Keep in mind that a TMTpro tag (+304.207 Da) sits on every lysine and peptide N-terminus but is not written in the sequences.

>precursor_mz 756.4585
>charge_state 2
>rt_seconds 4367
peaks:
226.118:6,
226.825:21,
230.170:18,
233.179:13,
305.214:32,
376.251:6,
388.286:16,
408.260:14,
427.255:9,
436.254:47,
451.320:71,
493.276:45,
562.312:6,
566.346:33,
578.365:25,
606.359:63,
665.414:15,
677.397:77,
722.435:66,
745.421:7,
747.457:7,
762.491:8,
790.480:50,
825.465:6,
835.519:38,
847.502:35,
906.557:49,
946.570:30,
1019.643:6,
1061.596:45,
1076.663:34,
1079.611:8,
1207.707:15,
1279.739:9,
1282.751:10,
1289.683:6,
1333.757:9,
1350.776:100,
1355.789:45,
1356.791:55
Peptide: MGIALGVDK
Match probability: 0.99
Runners-up: nothing close
Modifications: only the fixed ones
Chemical formula: C55[13C]14H120N12[15N]4O18S
Error: -0.9 ppm
Matched intensity: 68%
Backbone bonds with an ion: 8 of 8
Protein: Penicillin-binding protein (Bd2460, Q6MKD9)
Protein's organism: Bdellovibrio bacteriovorus
Stretches of unproven order: none
Fragment matches: 677.40 [b4], 451.32 [y1], 722.44 [y4], 606.36 [b3], 790.48 [b5], 906.56 [y6], 436.25 [b1], 1061.60 [b8], 493.28 [b2], 835.52 [y5], 847.50 [b6], 1076.66 [y8], 566.35 [y2], 305.21 [intact tag], 946.57 [b7], 578.37 [a3], 665.41 [y3], 408.26 [a1], 762.49 [a5], 747.46 [precursor-18^2+], 1019.64 [y7]

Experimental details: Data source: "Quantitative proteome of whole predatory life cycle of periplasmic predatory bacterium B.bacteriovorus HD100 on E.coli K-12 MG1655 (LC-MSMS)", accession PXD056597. The analysed material came from Bdellovibrio bacteriovorus HD100. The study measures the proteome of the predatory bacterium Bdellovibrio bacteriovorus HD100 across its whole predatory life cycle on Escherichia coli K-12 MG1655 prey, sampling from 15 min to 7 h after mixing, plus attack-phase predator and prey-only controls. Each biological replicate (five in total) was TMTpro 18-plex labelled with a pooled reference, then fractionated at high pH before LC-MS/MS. The sample: strain: HD100 and K-12 MG1655; material: cell pellet; genotype: wild type; medium: Ca/HEPES buffer. The digesting enzyme was trypsin. Data were collected on Orbitrap Fusion Lumos.